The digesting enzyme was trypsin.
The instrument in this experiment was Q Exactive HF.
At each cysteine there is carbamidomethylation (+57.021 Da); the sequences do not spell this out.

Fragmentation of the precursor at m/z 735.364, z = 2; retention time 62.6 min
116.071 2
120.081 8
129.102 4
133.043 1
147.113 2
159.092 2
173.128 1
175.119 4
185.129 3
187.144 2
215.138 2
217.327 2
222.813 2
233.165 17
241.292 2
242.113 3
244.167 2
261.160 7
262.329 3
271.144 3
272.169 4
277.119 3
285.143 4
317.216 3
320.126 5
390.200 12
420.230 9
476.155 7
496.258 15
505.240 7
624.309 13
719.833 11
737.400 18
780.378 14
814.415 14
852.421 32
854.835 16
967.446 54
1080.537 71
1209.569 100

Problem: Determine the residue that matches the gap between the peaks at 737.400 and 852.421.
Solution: The residue mass of aspartate (D) is 115.027, which matches the gap of 115.021.

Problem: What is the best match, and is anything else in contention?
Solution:
#1 LFELDDLQYGTR (confidence 99%)

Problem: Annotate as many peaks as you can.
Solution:
mz,ion
120.081,immonium F
175.119,y1
233.165,a2
261.160,b2
277.119,int. FE
390.200,b3
496.258,y4
624.309,y5
737.400,y6
852.421,y7
967.446,y8
1080.537,y9
1209.569,y10

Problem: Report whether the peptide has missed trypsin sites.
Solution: Missed cleavages: none.

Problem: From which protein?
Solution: Uncharacterized protein (CHLRE_16g685573v5, A8JBB0), residues 365 to 376.

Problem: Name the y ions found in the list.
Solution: y1, y4, y5, y6, y7, y8, y9 and y10.

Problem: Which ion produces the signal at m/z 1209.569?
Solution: m/z 1209.569 represents y10, namely the last 10 residues (ELDDLQYGTR), charge 1+.